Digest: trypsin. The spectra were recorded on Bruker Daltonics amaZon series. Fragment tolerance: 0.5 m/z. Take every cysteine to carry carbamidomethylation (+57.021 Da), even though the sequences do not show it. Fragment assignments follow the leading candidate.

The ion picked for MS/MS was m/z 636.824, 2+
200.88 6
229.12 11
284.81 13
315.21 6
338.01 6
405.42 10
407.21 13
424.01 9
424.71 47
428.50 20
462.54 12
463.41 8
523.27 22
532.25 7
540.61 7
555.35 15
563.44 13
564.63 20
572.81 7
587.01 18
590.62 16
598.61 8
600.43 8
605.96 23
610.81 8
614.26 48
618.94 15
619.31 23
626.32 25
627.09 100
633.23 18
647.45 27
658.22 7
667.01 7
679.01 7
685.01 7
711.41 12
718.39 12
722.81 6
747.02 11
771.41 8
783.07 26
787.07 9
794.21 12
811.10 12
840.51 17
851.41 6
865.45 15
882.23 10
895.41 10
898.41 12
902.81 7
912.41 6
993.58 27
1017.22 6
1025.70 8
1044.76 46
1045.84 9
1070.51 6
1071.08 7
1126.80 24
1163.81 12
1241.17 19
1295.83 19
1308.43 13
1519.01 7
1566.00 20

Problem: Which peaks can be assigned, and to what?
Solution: 229.12 is b2, 462.54 is y4, 523.27 is y9++, 555.35 is b4, 590.62 is y5, 626.32 is b5, 647.45 is y6, 718.39 is y7, 895.41 is b8-NH3, 912.41 is b8, 1025.70 is b9, 1044.76 is y9, 1045.84 is y9 M+1, 1126.80 is b10

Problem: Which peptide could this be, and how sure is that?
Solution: VEYYAGQTLTK (confidence 0.99)